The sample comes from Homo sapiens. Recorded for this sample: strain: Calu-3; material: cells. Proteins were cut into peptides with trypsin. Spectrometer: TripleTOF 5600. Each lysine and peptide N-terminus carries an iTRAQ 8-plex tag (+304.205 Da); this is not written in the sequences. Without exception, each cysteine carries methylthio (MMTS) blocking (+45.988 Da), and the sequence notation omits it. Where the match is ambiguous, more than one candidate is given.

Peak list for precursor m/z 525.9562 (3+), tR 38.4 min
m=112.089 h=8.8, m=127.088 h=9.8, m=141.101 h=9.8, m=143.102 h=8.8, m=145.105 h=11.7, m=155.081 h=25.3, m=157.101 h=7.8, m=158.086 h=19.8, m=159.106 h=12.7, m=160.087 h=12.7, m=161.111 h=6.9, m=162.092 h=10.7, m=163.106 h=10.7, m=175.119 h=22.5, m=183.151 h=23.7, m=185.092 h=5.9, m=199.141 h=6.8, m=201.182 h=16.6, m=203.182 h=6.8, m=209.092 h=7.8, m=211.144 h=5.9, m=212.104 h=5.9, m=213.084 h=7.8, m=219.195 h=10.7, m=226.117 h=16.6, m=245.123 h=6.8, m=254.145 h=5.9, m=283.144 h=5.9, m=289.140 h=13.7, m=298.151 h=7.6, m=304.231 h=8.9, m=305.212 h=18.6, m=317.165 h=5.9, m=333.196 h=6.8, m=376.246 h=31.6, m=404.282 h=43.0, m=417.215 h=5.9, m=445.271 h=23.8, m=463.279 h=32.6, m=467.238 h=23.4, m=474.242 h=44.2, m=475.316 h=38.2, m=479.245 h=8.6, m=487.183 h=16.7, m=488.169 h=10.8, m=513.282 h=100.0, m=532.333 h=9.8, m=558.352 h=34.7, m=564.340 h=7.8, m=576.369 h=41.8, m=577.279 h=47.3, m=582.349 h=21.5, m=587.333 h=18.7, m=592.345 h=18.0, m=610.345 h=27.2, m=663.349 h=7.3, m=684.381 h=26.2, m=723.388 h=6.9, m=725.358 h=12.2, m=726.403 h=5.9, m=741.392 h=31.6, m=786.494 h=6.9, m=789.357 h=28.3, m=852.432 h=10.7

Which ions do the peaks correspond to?
y(1) +R (175.119); y(4) +GAN (417.215); y(5) +G (474.242); y(6) +I (587.333); y(7) +P (684.381); y(8) +G (741.392); b(1) +A (376.246); b(2) +S (463.279); b(3) +F (610.345); y(9)-NH3 (852.432); b(2)-H2O (445.271); b(3)-H2O (592.345); a(3) (582.349); cleaved tag (305.212)

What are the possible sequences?
ASFPQGPIGGANR (confidence 0.99)

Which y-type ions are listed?
y1, y4, y5, y6, y7 and y8.

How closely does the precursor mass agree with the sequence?
We calculate m/z 525.9563, so the error is -0.3 ppm.